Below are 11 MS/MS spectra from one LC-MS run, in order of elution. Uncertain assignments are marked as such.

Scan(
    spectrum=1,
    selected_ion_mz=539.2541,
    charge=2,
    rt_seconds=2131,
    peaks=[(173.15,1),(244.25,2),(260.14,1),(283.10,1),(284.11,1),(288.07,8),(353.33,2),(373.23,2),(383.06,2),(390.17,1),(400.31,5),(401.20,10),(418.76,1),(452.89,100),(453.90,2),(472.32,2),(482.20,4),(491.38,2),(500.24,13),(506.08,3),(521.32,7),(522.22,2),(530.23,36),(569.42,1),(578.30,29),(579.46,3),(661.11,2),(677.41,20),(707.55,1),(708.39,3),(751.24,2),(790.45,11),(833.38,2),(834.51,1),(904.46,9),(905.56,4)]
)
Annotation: y3 at 390.17; y4 at 491.38; y5 at 578.30; y6 at 677.41; y7 at 790.45; b2 at 288.07; b3 at 401.20; b4 at 500.24; b4-H2O at 482.20; parent-H2O++ at 530.23; y5 isotope at 579.46
Hits:
  (cam)-DDLVSTNEK (confidence 0.80)
  D(cam)DLVSTNEK (confidence 0.10)
Same sequence; the site is what is uncertain.
Source protein: Malate dehydrogenase (mdh, P49814); Species: Bacillus subtilis

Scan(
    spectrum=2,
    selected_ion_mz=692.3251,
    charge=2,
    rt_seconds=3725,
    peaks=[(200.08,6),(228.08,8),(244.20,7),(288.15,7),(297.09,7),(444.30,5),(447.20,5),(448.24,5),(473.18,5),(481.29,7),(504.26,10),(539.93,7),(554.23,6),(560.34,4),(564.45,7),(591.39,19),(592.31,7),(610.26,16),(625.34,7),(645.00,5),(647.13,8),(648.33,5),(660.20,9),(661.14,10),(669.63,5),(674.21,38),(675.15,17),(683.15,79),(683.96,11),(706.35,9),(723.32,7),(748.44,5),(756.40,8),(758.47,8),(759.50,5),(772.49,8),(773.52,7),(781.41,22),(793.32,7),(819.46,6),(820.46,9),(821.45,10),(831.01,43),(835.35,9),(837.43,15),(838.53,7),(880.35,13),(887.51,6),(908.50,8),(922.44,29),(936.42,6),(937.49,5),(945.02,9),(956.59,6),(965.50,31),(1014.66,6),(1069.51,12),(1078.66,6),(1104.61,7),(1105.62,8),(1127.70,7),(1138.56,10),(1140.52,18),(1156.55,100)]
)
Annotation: y2 at 244.20; y4 at 504.26; y5 at 591.39; y6 at 706.35; y7 at 835.35; y8 at 922.44; y9 at 1069.51; y10 at 1156.55; b2 at 228.08; b7 at 793.32; b8 at 880.35; b10 at 1140.52; y10-H2O at 1138.56; b3-H2O at 297.09; b4-H2O at 444.30; a2 at 200.08; parent-H2O++ at 683.15; y5 isotope at 592.31
Hits:
  (cam)-AVSFSEDSPYPK (confidence 0.60)

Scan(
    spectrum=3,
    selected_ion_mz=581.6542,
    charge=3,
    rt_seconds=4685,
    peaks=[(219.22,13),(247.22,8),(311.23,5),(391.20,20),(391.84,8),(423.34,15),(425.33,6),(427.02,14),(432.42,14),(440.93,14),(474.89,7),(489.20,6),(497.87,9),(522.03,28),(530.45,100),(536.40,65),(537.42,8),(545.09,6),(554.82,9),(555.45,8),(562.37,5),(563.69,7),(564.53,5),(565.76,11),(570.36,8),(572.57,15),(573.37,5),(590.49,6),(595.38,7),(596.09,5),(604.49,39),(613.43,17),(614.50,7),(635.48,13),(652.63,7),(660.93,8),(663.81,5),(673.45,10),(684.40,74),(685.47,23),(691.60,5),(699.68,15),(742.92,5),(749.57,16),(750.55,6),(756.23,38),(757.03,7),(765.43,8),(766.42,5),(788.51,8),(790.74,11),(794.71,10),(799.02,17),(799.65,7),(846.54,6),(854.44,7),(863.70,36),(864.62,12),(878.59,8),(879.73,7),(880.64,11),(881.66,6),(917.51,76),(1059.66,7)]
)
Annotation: y3 at 423.34; y4 at 536.40; y5 at 635.48; y6 at 749.57; y7 at 863.70; y9 at 1059.66; y9++ at 530.45; y10++ at 565.76; b5 at 613.43; b6 at 684.40; b7++ at 391.20; b8 at 880.64; b8++ at 440.93; b9++ at 497.87; b10++ at 554.82; b11++ at 604.49; b12++ at 660.93; y7-NH3 at 846.54; b14++ or y14-H2O++ at 799.02; y4 isotope at 537.42; b5 isotope at 614.50; b6 isotope at 685.47; y6 isotope at 750.55; y7 isotope at 864.62; b8 isotope at 881.66
Hits:
  KYSSFAPVNNVIYIK (confidence 0.99)
Intensity explained: 56%; Source protein: Putative phosphoesterase YjcG (yjcG, O31629); Species: Bacillus subtilis

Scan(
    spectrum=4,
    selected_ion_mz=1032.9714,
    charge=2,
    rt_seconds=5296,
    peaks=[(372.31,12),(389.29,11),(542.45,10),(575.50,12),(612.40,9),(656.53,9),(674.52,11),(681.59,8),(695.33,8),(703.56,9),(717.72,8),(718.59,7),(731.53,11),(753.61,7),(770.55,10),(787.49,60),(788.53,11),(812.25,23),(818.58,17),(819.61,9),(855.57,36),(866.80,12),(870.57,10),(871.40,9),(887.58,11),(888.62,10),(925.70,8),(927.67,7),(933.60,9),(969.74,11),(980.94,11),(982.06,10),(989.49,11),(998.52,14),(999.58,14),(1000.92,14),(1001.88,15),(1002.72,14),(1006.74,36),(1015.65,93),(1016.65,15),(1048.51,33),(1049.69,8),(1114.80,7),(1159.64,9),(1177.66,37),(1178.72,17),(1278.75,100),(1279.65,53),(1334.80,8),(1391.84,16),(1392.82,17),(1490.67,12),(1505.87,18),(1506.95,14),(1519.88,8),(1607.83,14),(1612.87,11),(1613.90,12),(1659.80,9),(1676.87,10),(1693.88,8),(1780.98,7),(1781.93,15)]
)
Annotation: y3 at 389.29; y4 at 575.50; y5 at 703.56; y6 at 818.58; y7 at 933.60; y8 at 1048.51; y9 at 1177.66; y10 at 1278.75; y11 at 1391.84; y12 at 1505.87; y12++ at 753.61; y14 at 1693.88; y15 at 1780.98; b3 at 372.31; b6 at 674.52; b7 at 787.49; b8 at 888.62; b13 at 1490.67; b14 at 1676.87; y9-H2O at 1159.64; b5-H2O at 542.45; b6-H2O at 656.53; b7-NH3 at 770.55; b8-H2O at 870.57; b9-H2O at 999.58; b10-H2O at 1114.80; b14-NH3 at 1659.80; a12 at 1334.80; b7 isotope at 788.53; y6 isotope at 819.61; y8 isotope at 1049.69; y9 isotope at 1178.72; y10 isotope at 1279.65; y12 isotope at 1506.95
Hits:
  (cam)-LNSSTNLTEDDDQWLEK (confidence 0.70)

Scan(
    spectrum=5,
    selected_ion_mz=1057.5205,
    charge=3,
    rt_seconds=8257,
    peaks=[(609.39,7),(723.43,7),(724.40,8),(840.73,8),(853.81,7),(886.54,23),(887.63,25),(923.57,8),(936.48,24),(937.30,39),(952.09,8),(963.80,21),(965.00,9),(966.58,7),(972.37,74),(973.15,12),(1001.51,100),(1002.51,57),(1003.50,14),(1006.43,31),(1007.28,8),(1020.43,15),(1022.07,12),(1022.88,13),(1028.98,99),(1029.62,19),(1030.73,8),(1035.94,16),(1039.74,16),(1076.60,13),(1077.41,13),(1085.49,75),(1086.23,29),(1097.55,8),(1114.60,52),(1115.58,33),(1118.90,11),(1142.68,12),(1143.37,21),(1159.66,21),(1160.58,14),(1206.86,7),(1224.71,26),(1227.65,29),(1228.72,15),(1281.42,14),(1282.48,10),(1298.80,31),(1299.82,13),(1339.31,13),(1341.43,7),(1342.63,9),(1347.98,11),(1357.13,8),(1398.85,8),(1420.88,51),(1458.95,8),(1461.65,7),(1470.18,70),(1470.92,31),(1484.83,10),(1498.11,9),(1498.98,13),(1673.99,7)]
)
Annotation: y5 at 609.39; y6 at 723.43; y7 at 886.54; y8 at 1001.51; y9 at 1114.60; y10 at 1227.65; y11 at 1298.80; y14 at 1673.99; y17++ at 1006.43; b11 at 1159.66; b16++ at 887.63; b17++ at 937.30; b18++ at 972.37; b19++ at 1028.98; b20++ at 1085.49; b21++ at 1143.37; b22++ at 1224.71; b24++ at 1339.31; b25++ at 1420.88; b26++ at 1470.18; b27++ at 1498.98; y9-NH3 at 1097.55; y26-H2O++ at 1458.95; b18-H2O++ at 963.80; b20-H2O++ at 1076.60; y8 isotope at 1002.51; y9 isotope at 1115.58; b11 isotope at 1160.58; y10 isotope at 1228.72; y11 isotope at 1299.82
Hits:
  HVPAPVDNAEEPLQFQ(deam)VALLDYNDYVGR (confidence 0.45)
  HVPAPVDNAEEPLQ(deam)FQVALLDYNDYVGR (confidence 0.30)
  HVPAPVDN(deam)AEEPLQFQVALLDYNDYVGR (confidence 0.10)
Same sequence; the site is what is uncertain.
Source protein: Large ribosomal subunit assembly factor BipA (bipA, O07631); Species: Bacillus subtilis

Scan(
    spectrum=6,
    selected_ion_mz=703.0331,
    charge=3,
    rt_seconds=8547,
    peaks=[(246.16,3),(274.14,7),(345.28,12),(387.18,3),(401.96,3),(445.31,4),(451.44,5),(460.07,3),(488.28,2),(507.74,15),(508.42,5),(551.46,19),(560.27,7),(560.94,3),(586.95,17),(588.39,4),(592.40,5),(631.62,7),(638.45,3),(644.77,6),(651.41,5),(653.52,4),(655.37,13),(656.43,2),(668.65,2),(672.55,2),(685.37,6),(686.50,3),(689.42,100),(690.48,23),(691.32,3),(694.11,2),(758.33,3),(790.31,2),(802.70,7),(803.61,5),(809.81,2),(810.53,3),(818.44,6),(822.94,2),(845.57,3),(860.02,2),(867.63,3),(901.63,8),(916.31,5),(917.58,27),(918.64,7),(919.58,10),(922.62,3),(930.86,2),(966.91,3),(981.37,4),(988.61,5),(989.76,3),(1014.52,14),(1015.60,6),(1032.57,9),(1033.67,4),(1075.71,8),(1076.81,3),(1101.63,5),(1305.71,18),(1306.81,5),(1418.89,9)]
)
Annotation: y2 at 246.16; y4 at 445.31; y5 at 592.40; y6 at 689.42; y6++ at 345.28; y8 at 917.58; y9 at 988.61; y10 at 1075.71; b6 at 655.37; b7 at 818.44; b8 at 919.58; b9 at 1032.57; b12 at 1305.71; b12++ at 653.52; b13 at 1418.89; b16++ at 867.63; b6-NH3 at 638.45; b9-H2O at 1014.52; b9-H2O++ at 507.74; b10-H2O at 1101.63; b10-H2O++ at 551.46; b11-H2O++ at 586.95; b6 isotope at 656.43; y6 isotope at 690.48; y8 isotope at 918.64; y9 isotope at 989.76; b9 isotope at 1033.67; y10 isotope at 1076.81; b12 isotope at 1306.81
Hits:
  (cam)-LGDVNVYTISADLPFAQAR (confidence 0.60)

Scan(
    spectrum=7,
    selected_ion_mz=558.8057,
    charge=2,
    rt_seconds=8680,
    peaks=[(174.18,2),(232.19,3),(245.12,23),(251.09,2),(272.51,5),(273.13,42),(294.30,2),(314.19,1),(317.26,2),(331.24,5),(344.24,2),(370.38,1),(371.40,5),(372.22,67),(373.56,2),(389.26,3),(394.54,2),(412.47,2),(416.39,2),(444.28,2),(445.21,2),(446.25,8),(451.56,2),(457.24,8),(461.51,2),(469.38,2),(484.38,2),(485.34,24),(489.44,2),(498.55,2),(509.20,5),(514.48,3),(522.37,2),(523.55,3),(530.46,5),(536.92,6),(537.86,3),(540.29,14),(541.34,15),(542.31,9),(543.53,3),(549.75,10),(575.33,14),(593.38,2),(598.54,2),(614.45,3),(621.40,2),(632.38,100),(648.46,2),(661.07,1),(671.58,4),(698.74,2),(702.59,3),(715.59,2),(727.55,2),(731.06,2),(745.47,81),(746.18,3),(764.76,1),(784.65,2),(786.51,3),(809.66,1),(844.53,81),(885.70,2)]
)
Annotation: y2 at 232.19; y3 at 331.24; y4 at 446.25; y5 at 575.33; y6 at 632.38; y7 at 745.47; y8 at 844.53; b2 at 273.13; b3 at 372.22; b4 at 485.34; b7 at 786.51; y6-H2O at 614.45; a2 at 245.12; a4 at 457.24; a5 at 514.48; parent-H2O++ at 549.75
Hits:
  (+26)-VFVLGEDVGR (confidence 0.80)

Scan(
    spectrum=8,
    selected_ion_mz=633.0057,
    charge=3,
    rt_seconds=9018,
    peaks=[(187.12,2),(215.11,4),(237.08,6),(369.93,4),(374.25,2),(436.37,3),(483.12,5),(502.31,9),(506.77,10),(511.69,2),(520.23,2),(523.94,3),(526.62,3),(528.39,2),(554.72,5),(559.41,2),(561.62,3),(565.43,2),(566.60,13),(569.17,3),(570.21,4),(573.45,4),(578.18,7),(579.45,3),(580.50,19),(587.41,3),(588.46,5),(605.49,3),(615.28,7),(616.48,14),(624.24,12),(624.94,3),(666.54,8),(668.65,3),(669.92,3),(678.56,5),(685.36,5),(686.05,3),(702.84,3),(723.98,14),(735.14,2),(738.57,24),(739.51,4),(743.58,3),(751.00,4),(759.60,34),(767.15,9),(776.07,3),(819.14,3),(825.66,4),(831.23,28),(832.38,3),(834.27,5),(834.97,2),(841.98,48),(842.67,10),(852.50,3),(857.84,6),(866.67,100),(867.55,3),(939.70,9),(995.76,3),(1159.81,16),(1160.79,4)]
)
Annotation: y4 at 528.39; y6 at 738.57; y10++ at 616.48; y14++ at 841.98; b2 at 215.11; b6 at 666.54; b7 at 852.50; b10 at 1159.81; b10++ at 580.50; b13++ at 767.15; b14++ at 831.23; b15++ at 866.67; y6 isotope at 739.51; b10 isotope at 1160.79
Hits:
  DVPQLIWHGLPLYQAF (confidence 0.99)
Intensity explained: 52%; Source protein: Pyruvate dehydrogenase E1 component subunit alpha (pdhA, P21881); Species: Bacillus subtilis

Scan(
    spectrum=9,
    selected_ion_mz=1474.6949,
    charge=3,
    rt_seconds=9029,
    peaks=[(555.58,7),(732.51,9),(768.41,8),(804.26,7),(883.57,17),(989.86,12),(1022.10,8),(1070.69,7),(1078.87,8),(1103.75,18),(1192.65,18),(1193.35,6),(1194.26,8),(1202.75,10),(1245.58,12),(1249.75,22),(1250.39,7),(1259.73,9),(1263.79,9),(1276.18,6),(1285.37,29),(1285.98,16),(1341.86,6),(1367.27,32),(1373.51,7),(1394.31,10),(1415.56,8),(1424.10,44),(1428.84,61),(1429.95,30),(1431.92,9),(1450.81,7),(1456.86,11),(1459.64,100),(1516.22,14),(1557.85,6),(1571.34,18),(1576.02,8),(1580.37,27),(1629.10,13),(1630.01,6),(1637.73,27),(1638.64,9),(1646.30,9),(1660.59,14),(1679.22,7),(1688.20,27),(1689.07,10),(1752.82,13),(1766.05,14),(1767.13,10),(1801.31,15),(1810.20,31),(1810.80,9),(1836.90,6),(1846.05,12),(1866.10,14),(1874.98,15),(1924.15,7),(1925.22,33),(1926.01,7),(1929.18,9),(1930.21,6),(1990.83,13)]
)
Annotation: y6 at 732.51; y8 at 989.86; y9 at 1103.75; y10 at 1202.75; y12 at 1428.84; y14 at 1629.10; y15 at 1766.05; y15++ at 883.57; y16 at 1929.18; y21++ at 1192.65; y23++ at 1285.98; y24++ at 1367.27; y25++ at 1424.10; y26++ at 1459.64; y27++ at 1516.22; y28++ at 1580.37; y29++ at 1637.73; y31++ at 1752.82; y34++ at 1925.22; y35++ at 1990.83; b11 at 1263.79; b14 at 1576.02; b17 at 1924.15; b30++ at 1660.59; b33++ at 1846.05; y25-H2O++ at 1415.56; y26-H2O++ at 1450.81; b5-H2O at 555.58; b11-H2O at 1245.58; b14-H2O at 1557.85; b33-H2O++ at 1836.90; b32++ or y32++ at 1810.20; y12 isotope at 1429.95; y14 isotope at 1630.01; y15 isotope at 1767.13; y16 isotope at 1930.21
Hits:
  QLEAMTEDETDQIANYAN(deam)ASALLYHSLPEVNWAGFYFAK (confidence 0.75)
  QLEAMTEDETDQIAN(deam)YANASALLYHSLPEVNWAGFYFAK (confidence 0.10)
Same sequence; the site is what is uncertain.
Source protein: Protein YtsP (ytsP, O34553); Species: Bacillus subtilis

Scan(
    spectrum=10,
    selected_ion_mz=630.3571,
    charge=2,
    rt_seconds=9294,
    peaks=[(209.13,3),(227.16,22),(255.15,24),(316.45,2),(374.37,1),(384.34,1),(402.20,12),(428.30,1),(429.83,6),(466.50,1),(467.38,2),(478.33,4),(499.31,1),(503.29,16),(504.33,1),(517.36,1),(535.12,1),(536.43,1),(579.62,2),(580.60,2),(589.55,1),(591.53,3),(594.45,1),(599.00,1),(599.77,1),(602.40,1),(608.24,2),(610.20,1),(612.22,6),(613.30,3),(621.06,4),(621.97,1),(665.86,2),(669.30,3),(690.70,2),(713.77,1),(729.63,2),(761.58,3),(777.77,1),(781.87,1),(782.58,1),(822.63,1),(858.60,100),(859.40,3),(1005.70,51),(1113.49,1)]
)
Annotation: y4 at 478.33; y5 at 591.53; y7 at 761.58; y8 at 858.60; y8++ at 429.83; y9 at 1005.70; y9++ at 503.29; b2 at 255.15; b3 at 402.20; b6 at 669.30; a2 at 227.16; y8 isotope at 859.40
Hits:
  (+26)-DIFPAVLSLMK (confidence 0.80)

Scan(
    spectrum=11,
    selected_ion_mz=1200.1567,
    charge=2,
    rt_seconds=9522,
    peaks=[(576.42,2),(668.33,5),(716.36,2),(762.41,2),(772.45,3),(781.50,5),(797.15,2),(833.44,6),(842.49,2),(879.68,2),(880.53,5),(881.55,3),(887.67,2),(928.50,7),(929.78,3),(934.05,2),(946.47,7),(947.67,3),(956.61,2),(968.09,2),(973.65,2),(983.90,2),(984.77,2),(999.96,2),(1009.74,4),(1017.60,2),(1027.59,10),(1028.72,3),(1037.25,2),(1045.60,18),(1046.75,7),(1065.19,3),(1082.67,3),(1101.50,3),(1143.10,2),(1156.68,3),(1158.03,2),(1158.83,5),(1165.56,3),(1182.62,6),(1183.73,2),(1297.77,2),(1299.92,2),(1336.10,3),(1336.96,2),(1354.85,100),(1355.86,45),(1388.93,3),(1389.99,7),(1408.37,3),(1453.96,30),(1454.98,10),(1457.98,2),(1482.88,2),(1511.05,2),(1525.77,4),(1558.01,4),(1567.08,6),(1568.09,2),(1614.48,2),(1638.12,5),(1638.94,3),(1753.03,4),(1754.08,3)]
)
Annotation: no ion series assigned
Hits: unassigned

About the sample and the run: organism=Bacillus subtilis subsp. subtilis str. 168. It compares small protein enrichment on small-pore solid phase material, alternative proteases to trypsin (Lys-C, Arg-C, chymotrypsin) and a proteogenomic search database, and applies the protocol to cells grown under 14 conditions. Digestion: trypsin. The peptide ions were fragmented by CID. The fragment scans are low resolution (about ±0.5 m/z).